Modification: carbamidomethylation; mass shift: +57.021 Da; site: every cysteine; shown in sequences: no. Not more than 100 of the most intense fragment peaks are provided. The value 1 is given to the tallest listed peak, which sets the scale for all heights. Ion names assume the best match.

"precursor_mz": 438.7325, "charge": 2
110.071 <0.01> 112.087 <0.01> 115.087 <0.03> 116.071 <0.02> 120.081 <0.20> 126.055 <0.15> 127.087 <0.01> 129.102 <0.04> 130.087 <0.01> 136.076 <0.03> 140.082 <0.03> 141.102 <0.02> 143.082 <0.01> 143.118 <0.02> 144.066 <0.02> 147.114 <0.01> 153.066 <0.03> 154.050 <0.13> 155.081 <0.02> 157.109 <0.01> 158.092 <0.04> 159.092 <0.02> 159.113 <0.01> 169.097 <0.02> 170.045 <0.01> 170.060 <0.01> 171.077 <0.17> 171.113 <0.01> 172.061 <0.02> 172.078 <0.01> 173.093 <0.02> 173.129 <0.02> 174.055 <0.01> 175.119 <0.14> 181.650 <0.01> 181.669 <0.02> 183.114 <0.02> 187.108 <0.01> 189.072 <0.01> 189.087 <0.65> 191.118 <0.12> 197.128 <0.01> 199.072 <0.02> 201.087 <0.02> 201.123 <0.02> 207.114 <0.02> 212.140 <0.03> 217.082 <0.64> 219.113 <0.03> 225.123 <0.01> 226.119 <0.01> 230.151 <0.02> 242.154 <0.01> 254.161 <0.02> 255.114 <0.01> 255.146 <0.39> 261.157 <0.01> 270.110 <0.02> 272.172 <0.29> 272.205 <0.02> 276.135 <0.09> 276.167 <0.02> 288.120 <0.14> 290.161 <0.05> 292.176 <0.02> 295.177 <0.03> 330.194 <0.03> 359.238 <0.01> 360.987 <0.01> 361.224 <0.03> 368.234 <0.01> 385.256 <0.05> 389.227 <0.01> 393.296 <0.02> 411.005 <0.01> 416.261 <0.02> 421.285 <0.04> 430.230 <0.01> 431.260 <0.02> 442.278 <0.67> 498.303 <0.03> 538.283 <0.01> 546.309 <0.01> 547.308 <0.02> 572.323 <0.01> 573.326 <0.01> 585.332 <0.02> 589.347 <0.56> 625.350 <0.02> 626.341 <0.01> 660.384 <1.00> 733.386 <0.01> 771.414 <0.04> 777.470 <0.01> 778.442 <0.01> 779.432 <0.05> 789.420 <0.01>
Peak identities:
y1+ +R 175.119
y2+ +P 272.172
y3+ +I 385.256
y4+ +G 442.278
y5+ +F 589.347
y5++ 295.177
y6+ +A 660.384
y7+ +E 789.420
b2+ +SE 217.082
b3+ +A 288.120
y1-H2O+ 157.109
y1-NH3+ 158.092
y2-H2O+ 254.161
y2-NH3+ 255.146
y3-NH3+ 368.234
y5-NH3+ 572.323
y7-H2O+ 771.414
b2-H2O+ 199.072
b3-H2O+ 270.110
a2+ 189.087
internal GI-CO 143.118
internal GI 171.113
internal EA-CO 173.093
internal AF-CO 191.118
internal EA 201.087
internal AF 219.113
internal AFG 276.135
immonium R-NH3 112.087
immonium F 120.081
Candidate sequences:
1. SEAFGIPR (firm, 99%)
Chemical formula: C39H61N11O12
Calculated monoisotopic mass: 875.4501 Da
Error: +0.4 ppm
Cleavages seen: 7 of 7
Protein match: Proteasome-associated ATPase (mpa, P9WQN5)
Neutral mass: 875.450 Da

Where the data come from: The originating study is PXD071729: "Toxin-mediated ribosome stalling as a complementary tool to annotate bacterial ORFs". The specimen is from Mycobacterium tuberculosis H37Rv. Proteins were subjected to digestion with trypsin. Spectra from Orbitrap Eclipse.